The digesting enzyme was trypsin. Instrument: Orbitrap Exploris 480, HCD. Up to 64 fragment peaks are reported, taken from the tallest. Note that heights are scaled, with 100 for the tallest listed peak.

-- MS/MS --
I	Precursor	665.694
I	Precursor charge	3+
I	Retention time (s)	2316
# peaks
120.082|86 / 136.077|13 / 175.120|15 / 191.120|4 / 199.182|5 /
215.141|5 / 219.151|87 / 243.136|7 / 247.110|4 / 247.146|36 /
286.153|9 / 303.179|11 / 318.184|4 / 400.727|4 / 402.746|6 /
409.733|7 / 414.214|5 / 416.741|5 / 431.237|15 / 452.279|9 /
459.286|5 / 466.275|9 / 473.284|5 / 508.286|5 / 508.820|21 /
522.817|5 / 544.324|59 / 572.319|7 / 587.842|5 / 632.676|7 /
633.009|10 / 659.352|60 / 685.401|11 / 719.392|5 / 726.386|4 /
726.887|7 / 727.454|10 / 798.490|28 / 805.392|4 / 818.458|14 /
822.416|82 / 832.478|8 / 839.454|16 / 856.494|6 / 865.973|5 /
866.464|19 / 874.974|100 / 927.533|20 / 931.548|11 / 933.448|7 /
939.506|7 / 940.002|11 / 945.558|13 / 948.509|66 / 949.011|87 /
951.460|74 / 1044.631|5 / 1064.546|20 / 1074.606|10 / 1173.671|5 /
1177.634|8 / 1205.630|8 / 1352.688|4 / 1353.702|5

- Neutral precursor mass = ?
  The neutral mass is 1994.060 Da, from (m/z − 1.00728) × 3.

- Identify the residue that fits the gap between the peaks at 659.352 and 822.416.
  Measured gap 163.064 versus residue mass 163.063: a match to tyrosine (Y).

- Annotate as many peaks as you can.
  175.120 y1 | 303.179 y2 | 431.237 y3 | 544.324 y4 | 659.352 y5 | 822.416 y6 | 951.460 y7 | 1064.546 y8 | 1177.634 y9 | 839.454 y13²⁺ | 874.974 y14²⁺ | 948.509 y15²⁺ | 632.676 y15³⁺ | 247.146 b2 | 318.184 b3 | 818.458 b7 | 409.733 b7²⁺ | 931.548 b8 | 466.275 b8²⁺ | 1044.631 b9 | 522.817 b9²⁺ | 1173.671 b10 | 726.386 b12²⁺ | 286.153 y2-NH3 | 414.214 y3-NH3 | 805.392 y6-NH3 | 933.448 y7-H2O | 865.973 y14-H2O²⁺ | 866.464 y14-NH3²⁺ | 939.506 y15-H2O²⁺ | 940.002 y15-NH3²⁺ | 400.727 b7-H2O²⁺ | 219.151 a2 | 215.141 int(EL-CO) | 243.136 int(EL) | 120.082 F immonium | 136.077 Y immonium | 633.009 y15³⁺+i | 726.887 b12²⁺+i | 949.011 y15²⁺+i

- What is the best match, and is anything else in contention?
  VFASRKELLEYDLQQR - very high